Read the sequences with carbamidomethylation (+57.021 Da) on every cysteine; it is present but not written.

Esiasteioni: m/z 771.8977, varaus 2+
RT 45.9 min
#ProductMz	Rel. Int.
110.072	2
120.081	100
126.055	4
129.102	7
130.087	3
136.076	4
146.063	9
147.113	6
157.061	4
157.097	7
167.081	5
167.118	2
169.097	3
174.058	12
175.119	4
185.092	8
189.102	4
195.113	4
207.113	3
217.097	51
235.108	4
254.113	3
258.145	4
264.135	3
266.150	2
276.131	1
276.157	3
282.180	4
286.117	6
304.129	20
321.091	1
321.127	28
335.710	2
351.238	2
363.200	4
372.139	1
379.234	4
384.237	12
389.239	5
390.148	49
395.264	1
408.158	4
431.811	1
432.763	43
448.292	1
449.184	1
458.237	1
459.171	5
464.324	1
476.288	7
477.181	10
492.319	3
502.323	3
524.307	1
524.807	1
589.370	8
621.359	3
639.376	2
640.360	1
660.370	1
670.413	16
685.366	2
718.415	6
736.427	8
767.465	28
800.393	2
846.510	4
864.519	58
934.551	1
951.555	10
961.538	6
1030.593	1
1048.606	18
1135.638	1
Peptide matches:
1) (ac)-MFSSPSPPPALLEK	99%
Mods: acetylation on the N-terminus
Elemental formula: C71H111N15O21S
Monoisotopic mass: 1541.7800 Da
Share of listed intensity explained: 85%
Source protein: Beta-Ala-His dipeptidase (CNDP1, Q96KN2)
Location: 24-37
Organism: Homo sapiens
Measured neutral mass: 1541.781 Da
Residues the ladder does not order: P9-A10
Fragment ions: 147.113 = y1, 276.157 = y2, 389.239 = y3, 502.323 = y4, 670.413 = y6, 767.465 = y7, 384.237 = y7²⁺, 864.519 = y8, 432.763 = y8²⁺, 951.555 = y9, 1048.606 = y10, 524.807 = y10²⁺, 1135.638 = y11, 685.366 = y13²⁺, 174.058 = b1, 321.127 = b2, 408.158 = b3, 129.102 = y1-H2O, 130.087 = y1-NH3, 258.145 = y2-H2O, 846.510 = y8-H2O, 1030.593 = y10-H2O, 390.148 = b3-H2O, 477.181 = b4-H2O, 146.063 = a1, 157.097 = internal SP-CO, 167.081 = internal SP-H2O, 167.118 = internal PP-CO, 169.097 = internal PA, 185.092 = internal SP, 195.113 = internal PP, 207.113 = internal FS-CO, 217.097 = internal FS-H2O, 235.108 = internal FS, 266.150 = internal PPA, 282.180 = internal PAL, 363.200 = internal PPPA, 379.234 = internal PPAL, 395.264 = internal PALL, 476.288 = internal PPPAL, 492.319 = internal PPALL, 524.307 = internal PALLE, 589.370 = internal PPPALL, 621.359 = internal PPALLE, 120.081 = immonium F

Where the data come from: organism=Homo sapiens. The method of fragmentation was HCD.